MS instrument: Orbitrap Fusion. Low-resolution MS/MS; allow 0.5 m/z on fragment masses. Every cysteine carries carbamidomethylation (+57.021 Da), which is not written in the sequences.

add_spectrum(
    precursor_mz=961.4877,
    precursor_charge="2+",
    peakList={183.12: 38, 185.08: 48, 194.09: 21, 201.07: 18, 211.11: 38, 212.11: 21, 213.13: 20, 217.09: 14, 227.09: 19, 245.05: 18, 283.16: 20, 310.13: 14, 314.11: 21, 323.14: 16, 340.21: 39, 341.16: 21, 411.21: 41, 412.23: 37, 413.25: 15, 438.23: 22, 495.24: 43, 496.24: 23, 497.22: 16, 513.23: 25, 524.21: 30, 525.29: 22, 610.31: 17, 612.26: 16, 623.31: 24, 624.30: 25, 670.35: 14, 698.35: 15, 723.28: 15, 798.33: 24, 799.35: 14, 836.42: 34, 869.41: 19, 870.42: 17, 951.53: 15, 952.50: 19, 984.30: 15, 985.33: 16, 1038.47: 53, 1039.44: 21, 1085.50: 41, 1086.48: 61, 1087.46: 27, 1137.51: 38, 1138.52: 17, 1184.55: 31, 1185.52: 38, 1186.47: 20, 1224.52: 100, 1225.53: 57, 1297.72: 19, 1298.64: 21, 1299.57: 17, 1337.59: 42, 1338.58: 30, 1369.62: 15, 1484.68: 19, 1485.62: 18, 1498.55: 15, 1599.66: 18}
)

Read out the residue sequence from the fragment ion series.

Precursor m/z 961.4877, charge 2+, neutral mass 1920.961 Da.

From a start of water plus a proton (19.018), the y ions read from the C-terminal end:
y? 185.08: +166.06 = a gap that this step does not resolve
y? 495.24: +310.16 = a gap that may be F + Y, or M(+15.99) + Y (this step gives no order)
y? 610.31: +115.07 = D
y? 723.28: +112.97 = L/I
y? 836.42: +113.14 = L/I
y? 951.53: +115.11 = D
y? 1038.47: +86.94 = S
y? 1137.51: +99.04 = V
y? 1224.52: +87.01 = S
y? 1337.59: +113.07 = L/I
y? 1484.68: +147.09 = F
y? 1599.66: +114.98 = D
Difference between MH+ and the last y ion: 322.31 = a gap that this step does not resolve

Start at 1.007 (a proton) and follow the b series from the N-terminus:
b? 194.09: +193.08 = a gap that this step does not resolve
b? 323.14: +129.05 = E
b? 438.23: +115.09 = D
b? 698.35: +260.12 = a gap that may be E + M, or F + L/I, or L/I + M(+15.99), or P + Y (this step gives no order)
b? 1086.48: +388.13 = a gap that this step does not resolve

Sequence with mass gaps: [gap 193.08]EDFLSVSDLLD[gap 310.16][gap 166.06]. L is written for L/I.

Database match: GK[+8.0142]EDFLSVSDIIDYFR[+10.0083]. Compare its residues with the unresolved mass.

GK[+8.0142] weighs 193.131, for the gap of 193.08.
YF weighs 310.132, for the gap of 310.16.
R[+10.0083] weighs 166.109, for the gap of 166.06.
Calculated mass 1920.959 Da; observed 1920.961 Da.

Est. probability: 0.99
Ion assignments: y1 185.08 | y3 495.24 | y4 610.31 | y5 723.28 | y6 836.42 | y7 951.53 | y8 1038.47 | y9 1137.51 | y10 1224.52 | y11 1337.59 | y12 1484.68 | y13 1599.66 | b2 194.09 | b3 323.14 | b4 438.23 | b6 698.35 | b10 1086.48 | b15^2 869.41 | y2-H2O 314.11 | a6 670.35 | p-H2O^2 952.50 | y8 13C 1039.44 | b10 13C 1087.46 | y9 13C 1138.52 | y10 13C 1225.53 | y11 13C 1338.58 | y12 13C 1485.62